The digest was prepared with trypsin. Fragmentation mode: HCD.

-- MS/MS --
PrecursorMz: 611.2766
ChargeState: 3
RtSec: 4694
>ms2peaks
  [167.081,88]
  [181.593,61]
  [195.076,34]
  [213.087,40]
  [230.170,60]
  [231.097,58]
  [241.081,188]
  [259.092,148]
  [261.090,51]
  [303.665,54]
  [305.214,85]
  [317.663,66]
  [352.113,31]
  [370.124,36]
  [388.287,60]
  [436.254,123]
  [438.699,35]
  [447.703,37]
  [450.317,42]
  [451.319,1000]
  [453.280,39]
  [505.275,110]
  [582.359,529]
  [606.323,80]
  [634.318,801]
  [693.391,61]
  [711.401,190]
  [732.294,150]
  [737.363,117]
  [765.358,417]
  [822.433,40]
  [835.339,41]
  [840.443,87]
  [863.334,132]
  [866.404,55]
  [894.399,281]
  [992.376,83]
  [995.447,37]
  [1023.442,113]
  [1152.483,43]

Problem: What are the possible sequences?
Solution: (+304.21)-MS(+79.97)EMEEEMK(+304.21)
Confidence: secure

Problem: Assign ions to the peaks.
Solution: 231.097 is int(EE-CO), 241.081 is int(EE-H2O), 259.092 is int(EE), 261.090 is int(EM), 305.214 is intact tag, 436.254 is b1, 451.319 is y1, 505.275 is b2-H3PO4, 582.359 is y2, 634.318 is b3-H3PO4, 693.391 is y3-H2O, 711.401 is y3, 732.294 is b3, 765.358 is b4-H3PO4, 822.433 is y4-H2O, 835.339 is a4, 840.443 is y4, 863.334 is b4, 894.399 is b5-H3PO4, 992.376 is b5, 1023.442 is b6-H3PO4, 1152.483 is b7-H3PO4

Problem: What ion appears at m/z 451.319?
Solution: m/z 451.319 is due to y1, that is, the last residue (K), charge 1+.

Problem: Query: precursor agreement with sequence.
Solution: Referenced to the computed m/z of 611.2773, the error is -1.1 ppm.

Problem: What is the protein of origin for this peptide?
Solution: Protein phosphatase 1 regulatory subunit 12B (Ppp1r12b, Q8BG95), residues 940 to 948.

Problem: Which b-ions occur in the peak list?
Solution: b1, b3, b4 and b5.